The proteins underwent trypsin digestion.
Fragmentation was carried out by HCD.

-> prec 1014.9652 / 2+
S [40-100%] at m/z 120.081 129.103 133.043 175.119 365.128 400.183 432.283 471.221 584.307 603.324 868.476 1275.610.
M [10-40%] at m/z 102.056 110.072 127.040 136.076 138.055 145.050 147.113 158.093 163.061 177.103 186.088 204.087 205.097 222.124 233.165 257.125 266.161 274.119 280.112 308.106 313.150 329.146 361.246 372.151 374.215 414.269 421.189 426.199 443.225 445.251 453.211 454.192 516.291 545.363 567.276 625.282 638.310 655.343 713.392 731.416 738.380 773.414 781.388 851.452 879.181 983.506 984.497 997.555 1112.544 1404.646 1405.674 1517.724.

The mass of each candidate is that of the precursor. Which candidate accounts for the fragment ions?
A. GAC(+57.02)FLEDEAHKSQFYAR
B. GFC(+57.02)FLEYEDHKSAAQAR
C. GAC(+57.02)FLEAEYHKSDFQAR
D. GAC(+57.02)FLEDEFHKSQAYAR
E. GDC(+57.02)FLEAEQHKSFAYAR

Option B: GFC(+57.02)FLEYEDHKSAAQAR. Looking at matched b and y ions, we get 1 for A, 16 for B, 3 for C, 1 for D and 1 for E.

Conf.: near certain
Fragment annotation: imm E at 102.056; imm H at 110.072; imm F at 120.081; imm C(cam) at 133.043; imm Y at 136.076; y1-NH3 at 158.093; y1 at 175.119; a2 at 177.103; b2 at 205.097; internal HK at 266.161; internal FC(+57.02)-CO at 280.112; internal FC(+57.02) at 308.106; b3 at 365.128; y3 at 374.215; internal C(+57.02)FL at 421.189; y4 at 445.251; y5 at 516.291; y6 at 603.324; b5 at 625.282; y11++ at 638.310; y7 at 731.416; y8-NH3 at 851.452; y8 at 868.476; y9 at 983.506; y10 at 1112.544; y11 at 1275.610; y12 at 1404.646; y13 at 1517.724